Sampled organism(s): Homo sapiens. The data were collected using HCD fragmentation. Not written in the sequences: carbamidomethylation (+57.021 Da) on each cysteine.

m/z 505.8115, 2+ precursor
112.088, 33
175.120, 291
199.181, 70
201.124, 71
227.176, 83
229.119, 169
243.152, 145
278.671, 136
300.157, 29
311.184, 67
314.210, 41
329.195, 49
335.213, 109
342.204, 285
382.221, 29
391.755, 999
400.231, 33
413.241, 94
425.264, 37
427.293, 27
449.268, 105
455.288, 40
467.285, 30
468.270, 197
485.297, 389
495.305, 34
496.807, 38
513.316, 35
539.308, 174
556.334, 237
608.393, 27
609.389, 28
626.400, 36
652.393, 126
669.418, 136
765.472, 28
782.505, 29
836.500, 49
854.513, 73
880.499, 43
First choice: LDILAPGRR (99%)
PTMs: none; Molecular formula: C44H79N15O12; Mass error: +5.1 ppm; Source protein: Pleckstrin homology domain-containing family G member 5 (PLEKHG5, O94827); Protein positions: 194-202; Residues whose order the peaks leave open: P6-R8
Peaks accounted for:
112.088: imm R-NH3
175.120: y1
199.181: int. IL-CO
201.124: a2
227.176: int. IL
229.119: b2
243.152: y4++
278.671: y5++
311.184: int. PGR
314.210: a3
335.213: y6++
342.204: b3
382.221: int. APGR
391.755: y7++
413.241: int. DILA
427.293: a4
449.268: y8++
455.288: b4
467.285: y4-H2O
468.270: y4-NH3
485.297: y4
496.807: p-H2O++
539.308: y5-NH3
556.334: y5
652.393: y6-NH3
669.418: y6
765.472: y7-NH3
782.505: y7
836.500: b8
880.499: y8-NH3